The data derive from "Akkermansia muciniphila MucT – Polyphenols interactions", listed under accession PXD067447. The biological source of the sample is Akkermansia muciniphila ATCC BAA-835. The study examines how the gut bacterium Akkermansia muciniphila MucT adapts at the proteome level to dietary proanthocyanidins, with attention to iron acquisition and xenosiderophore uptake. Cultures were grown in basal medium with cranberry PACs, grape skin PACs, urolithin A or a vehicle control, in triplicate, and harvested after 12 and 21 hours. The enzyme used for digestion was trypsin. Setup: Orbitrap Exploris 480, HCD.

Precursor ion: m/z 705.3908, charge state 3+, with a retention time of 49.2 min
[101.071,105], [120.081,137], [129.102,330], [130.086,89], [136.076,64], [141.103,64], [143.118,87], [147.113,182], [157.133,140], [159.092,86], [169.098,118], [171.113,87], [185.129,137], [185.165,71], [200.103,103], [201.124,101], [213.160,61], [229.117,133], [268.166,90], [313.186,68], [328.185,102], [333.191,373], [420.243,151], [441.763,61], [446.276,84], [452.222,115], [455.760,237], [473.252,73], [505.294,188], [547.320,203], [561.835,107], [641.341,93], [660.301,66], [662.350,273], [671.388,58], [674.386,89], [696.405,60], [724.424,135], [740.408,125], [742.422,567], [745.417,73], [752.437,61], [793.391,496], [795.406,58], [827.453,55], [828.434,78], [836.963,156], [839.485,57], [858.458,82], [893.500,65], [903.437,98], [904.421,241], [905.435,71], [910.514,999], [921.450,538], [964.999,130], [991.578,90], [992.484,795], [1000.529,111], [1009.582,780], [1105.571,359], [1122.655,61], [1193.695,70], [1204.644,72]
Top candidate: GLVKWSAPAVLAQMDTLWK
Match confidence: 0.99
Other candidates: none
Chemical formula: C99H156N24O25S; Theoretical neutral mass: 2113.1394 Da; Bonds covered: 14 of 18; From protein: Tetratricopeptide TPR_2 repeat protein (Amuc_0544, B2UP12)
Peak identities: y1 (147.11), y2 (333.19), y3 (446.28), y4 (547.32), y5 (662.35), y6 (793.39), y7 (921.45), y8 (992.48), y9 (1105.57), y10 (1204.64), b2 (171.11), b6 (671.39), b7 (742.42), b8^2+ (420.24), b9 (910.51), b9^2+ (455.76), b10 (1009.58), b10^2+ (505.29), b11^2+ (561.84), b12 (1193.70), y1-18 (129.10), y1-17 (130.09), y7-18 (903.44), y7-17 (904.42), y7-18^2+ (452.22), b10-18 (991.58), a2 (143.12), internal AP-28 (141.10), internal LA-28 (157.13), internal AP (169.10), internal LA (185.13), internal LV-28 (185.17), internal AQ (200.10), internal LV (213.16), internal PAV (268.17), internal LAQ (313.19), internal KWSA (473.25), immonium Q (101.07), immonium W (159.09)